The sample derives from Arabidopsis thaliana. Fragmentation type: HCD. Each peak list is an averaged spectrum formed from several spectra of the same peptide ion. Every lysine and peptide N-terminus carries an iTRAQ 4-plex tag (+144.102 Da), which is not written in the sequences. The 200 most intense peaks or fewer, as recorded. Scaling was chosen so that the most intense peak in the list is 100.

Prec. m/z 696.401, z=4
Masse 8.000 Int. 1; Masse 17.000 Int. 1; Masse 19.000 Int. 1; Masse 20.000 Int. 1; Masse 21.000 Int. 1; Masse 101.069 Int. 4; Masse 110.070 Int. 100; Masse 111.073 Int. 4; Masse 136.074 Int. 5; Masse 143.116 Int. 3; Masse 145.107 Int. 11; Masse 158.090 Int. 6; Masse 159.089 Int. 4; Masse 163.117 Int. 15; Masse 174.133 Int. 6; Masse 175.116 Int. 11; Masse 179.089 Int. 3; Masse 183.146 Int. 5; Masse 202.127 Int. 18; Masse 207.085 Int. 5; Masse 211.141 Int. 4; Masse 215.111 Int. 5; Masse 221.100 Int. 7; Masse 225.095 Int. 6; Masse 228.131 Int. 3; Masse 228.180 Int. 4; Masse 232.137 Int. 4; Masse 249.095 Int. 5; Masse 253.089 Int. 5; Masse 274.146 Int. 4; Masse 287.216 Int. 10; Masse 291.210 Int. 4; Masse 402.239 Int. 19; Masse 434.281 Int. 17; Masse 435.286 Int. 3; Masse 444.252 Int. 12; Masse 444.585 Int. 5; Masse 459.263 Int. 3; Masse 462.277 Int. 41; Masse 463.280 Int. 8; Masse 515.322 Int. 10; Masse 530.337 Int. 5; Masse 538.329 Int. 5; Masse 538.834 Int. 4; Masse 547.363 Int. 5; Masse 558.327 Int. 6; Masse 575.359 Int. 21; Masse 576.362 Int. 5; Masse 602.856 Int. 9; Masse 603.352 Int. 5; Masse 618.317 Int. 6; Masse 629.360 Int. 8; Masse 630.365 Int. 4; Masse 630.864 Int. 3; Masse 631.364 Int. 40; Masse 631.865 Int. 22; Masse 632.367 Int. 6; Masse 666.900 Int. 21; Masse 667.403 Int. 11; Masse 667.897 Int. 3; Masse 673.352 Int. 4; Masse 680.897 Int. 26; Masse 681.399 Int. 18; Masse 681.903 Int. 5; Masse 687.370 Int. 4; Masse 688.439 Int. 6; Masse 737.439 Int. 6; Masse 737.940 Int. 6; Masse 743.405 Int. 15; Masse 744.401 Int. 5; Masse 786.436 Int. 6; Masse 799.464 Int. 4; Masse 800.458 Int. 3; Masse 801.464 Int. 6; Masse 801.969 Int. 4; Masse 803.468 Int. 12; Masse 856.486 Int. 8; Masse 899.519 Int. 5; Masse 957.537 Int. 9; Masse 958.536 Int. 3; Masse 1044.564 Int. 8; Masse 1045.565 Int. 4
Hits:
* GLFIIDKEGVIQHSTINNLGIGR | 0.99
Calculated monoisotopic mass: 2781.5745 Da
Share of listed intensity explained: 78%
Residues the ladder does not order: L2-F3, G20-I21
Fragment matches:
Q immonium 101.069
H immonium 110.070
H immonium M+1 111.073
whole tag 145.107
y1-17 158.090
a1 174.133
y1 175.116
b1 202.127
internal HS-18 207.085
y2-17 215.111
internal HS 225.095
internal IN 228.131
y2 232.137
a2 287.216
y4 402.239
a3 434.281
a3 M+1 435.286
internal KEG 459.263
b3 462.277
b3 M+1 463.280
y5 515.322
b7(2+) 538.329
b7(2+) M+1 538.834
a4 547.363
internal KEGV 558.327
b4 575.359
b4 M+1 576.362
b8(2+) 602.856
b8(2+) M+1 603.352
y6 629.360
y6 M+1 630.365
b9(2+) 631.364
b9(2+) M+1 631.865
b9(2+) M+2 632.367
b10(2+) 680.897
b10(2+) M+1 681.399
b10(2+) M+2 681.903
b5 688.439
b11(2+) 737.439
b11(2+) M+1 737.940
y7 743.405
y7 M+1 744.401
b12(2+) 801.464
b12(2+) M+1 801.969
b6 803.468
y8 856.486
y9 957.537
y9 M+1 958.536
y10 1044.564
y10 M+1 1045.565